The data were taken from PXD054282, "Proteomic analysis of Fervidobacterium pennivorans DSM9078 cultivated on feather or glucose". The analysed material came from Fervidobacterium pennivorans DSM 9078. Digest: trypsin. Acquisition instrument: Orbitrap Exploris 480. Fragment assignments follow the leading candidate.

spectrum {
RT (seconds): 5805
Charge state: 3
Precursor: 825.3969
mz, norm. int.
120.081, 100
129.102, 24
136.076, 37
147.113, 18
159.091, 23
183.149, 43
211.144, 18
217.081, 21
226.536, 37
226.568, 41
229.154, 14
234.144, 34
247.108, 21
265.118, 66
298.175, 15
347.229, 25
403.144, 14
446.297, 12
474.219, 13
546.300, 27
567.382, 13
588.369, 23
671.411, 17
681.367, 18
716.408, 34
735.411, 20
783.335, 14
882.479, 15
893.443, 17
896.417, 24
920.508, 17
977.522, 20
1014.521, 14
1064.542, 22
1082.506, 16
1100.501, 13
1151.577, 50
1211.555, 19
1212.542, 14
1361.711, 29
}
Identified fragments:
y1 147.11
y2 234.14
y3 347.23
y4 446.30
y6 588.37
y7 735.41
y8 882.48
b9 1100.50
y1-H2O 129.10
y7-CH4SO 671.41
b7-H2O 783.34
b8-H2O 896.42
b9-H2O 1082.51
b10-H2O 1211.56
b10-NH3 1212.54
a2 265.12
internal DT 217.08
imm. F 120.08
imm. Y 136.08
imm. W 159.09
Peptide candidates:
- EYSGINHLWEFDTFM[+15.9949]AAVLSK [fairly confident, 90%]
Calculated mass: 2473.1624 Da
Error: +2.6 ppm
Share of listed intensity explained: 53%
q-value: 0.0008
Stretches of unproven order: E1-W9, E10-T13